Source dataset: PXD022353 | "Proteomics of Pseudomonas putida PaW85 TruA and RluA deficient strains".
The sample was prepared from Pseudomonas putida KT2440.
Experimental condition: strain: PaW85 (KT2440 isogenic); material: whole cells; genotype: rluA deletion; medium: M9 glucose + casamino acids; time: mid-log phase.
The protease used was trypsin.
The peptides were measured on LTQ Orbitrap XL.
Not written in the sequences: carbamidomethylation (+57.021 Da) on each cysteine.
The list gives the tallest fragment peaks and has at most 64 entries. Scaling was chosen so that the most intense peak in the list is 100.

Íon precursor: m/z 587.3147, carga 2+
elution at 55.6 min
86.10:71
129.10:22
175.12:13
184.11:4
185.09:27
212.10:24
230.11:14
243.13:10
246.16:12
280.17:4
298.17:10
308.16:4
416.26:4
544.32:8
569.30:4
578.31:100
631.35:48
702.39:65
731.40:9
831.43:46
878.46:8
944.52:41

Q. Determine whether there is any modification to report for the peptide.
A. Negative.

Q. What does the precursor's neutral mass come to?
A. The m/z less the proton mass (1.00728), all multiplied by 2, is 1172.615 Da.

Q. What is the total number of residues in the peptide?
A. 11 residues long.

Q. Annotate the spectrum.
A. 175.12 y1 +R | 246.16 y2 +A | 416.26 y4 +AV | 544.32 y5 +Q | 631.35 y6 +S | 702.39 y7 +A | 831.43 y8 +E | 944.52 y9 +L | 230.11 b2 +QT | 212.10 b2-18 | 578.31 parent-18(2+) | 243.13 internal LE | 86.10 imm(L/I)

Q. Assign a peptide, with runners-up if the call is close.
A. QTLEASQAVAR
Confidence: firm

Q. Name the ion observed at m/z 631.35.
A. The peak at m/z 631.35 comes from y6, that is, the last 6 residues (SQAVAR), charge 1+.

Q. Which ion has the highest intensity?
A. m/z 578.31 is identified as parent-18(2+), representing the whole peptide after loss of water.

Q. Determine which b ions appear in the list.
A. b2.